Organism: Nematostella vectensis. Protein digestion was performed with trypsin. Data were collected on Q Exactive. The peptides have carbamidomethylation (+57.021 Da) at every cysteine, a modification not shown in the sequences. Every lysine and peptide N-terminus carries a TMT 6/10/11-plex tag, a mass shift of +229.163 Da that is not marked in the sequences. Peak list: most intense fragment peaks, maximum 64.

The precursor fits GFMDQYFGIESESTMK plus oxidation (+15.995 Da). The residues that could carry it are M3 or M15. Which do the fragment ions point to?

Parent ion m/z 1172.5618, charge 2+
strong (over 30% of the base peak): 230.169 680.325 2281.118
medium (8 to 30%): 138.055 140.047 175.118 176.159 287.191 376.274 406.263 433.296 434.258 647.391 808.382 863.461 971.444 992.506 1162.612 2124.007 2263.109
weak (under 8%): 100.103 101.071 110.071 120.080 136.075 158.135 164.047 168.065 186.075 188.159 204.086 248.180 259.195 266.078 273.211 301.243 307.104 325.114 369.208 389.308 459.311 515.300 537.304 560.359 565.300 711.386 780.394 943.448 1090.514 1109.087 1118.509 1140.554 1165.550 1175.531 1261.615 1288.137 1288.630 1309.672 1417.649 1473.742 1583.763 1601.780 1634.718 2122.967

Modified at M15: GFMDQYFGIESESTM(ox)K. The modification must be on M15, not on M3, to fit b4 at 680.325, b5 at 808.382 and b6 at 971.444.

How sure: almost certain
Labelled peaks:
376.27 y1
711.39 y4
287.19 b1
434.26 b2
565.30 b3
680.33 b4
808.38 b5
971.44 b6
1118.51 b7
1175.53 b8
1288.63 b9
1417.65 b10
459.31 y2-CH4SO
560.36 y3-CH4SO
647.39 y4-CH4SO
863.46 y6-CH4SO
992.51 y7-CH4SO
1162.61 y9-CH4SO
1309.67 y10-CH4SO
259.20 a1
406.26 a2
537.30 a3
943.45 a6
1090.51 a7
1140.55 precursor-CH4SO++
101.07 imm Q
120.08 imm F
136.08 imm Y
230.17 tag ion